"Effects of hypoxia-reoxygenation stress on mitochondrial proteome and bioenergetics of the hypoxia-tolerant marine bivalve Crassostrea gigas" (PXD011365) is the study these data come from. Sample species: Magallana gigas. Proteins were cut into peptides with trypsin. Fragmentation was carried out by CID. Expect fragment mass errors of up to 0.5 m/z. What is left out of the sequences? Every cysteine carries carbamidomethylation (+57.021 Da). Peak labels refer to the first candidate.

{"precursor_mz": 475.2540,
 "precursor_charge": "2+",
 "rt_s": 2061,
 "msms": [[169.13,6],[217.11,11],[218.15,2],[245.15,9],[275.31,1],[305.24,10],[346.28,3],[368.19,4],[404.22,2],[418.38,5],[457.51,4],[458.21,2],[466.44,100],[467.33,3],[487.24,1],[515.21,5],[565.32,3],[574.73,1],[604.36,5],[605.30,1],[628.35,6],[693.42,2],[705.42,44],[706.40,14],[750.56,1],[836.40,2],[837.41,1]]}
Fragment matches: 404.22: y3 +EQK; 604.36: y5 +SI; 705.42: y6 +T; 245.15: b2 +IM; 346.28: b3 +T; 217.11: a2; 466.44: precursor-H2O++; 605.30: y5 M+1; 706.40: y6 M+1
Candidate: IMTSIEQK, secure
Molecular formula: C40H72N10O14S | Calculated mass: 948.4950 Da | Error: -1.7 ppm | Intensity explained: 76% | Backbone bonds with an ion: 3 of 7 | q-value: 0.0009 | Organism: Magallana gigas | Order not shown by the fragments: I1-M2, S4-I5, E6-K8